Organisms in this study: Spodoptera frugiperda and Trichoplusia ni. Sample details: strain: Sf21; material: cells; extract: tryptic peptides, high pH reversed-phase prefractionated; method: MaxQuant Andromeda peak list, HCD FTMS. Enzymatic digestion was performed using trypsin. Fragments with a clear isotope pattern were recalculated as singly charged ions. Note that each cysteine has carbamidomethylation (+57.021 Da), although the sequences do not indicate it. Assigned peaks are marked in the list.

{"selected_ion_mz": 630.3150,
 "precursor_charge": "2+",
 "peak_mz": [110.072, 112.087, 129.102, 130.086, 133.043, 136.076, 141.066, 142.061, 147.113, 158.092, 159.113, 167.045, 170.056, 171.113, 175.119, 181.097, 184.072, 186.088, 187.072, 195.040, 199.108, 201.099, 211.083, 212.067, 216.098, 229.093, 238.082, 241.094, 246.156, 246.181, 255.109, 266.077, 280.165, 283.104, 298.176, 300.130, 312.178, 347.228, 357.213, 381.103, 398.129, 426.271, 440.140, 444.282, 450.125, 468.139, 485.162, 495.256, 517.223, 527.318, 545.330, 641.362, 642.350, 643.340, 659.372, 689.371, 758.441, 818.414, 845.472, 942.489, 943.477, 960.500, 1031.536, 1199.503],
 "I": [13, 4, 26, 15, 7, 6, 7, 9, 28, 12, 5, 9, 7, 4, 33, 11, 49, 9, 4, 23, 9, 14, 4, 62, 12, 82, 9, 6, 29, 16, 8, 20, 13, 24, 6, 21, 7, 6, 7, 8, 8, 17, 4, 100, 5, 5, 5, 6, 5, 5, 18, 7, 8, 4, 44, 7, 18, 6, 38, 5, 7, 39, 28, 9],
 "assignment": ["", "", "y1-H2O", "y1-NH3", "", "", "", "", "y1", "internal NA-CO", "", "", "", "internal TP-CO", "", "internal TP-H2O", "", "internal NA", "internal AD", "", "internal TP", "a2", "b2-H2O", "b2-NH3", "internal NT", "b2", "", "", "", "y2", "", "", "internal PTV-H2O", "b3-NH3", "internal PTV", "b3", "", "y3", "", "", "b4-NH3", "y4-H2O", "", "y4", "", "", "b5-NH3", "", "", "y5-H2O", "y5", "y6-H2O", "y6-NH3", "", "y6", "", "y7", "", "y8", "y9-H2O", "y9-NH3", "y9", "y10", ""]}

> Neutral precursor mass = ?
A neutral mass of 1258.615 Da follows from (m/z − 1.00728) × 2.

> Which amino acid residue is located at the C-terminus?
K, lysine.

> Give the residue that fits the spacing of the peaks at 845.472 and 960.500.
Gap of 115.028 observed, consistent with residue mass 115.027 for aspartate (D).

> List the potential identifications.
1. NNADSVNTPTVK (0.99)

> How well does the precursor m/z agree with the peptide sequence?
We calculate m/z 630.3149, so the error is +0.1 ppm.

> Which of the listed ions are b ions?
b2 and b3.

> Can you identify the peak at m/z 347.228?
The signal at m/z 347.228 is annotated y3: the last 3 residues (TVK), charge 1+.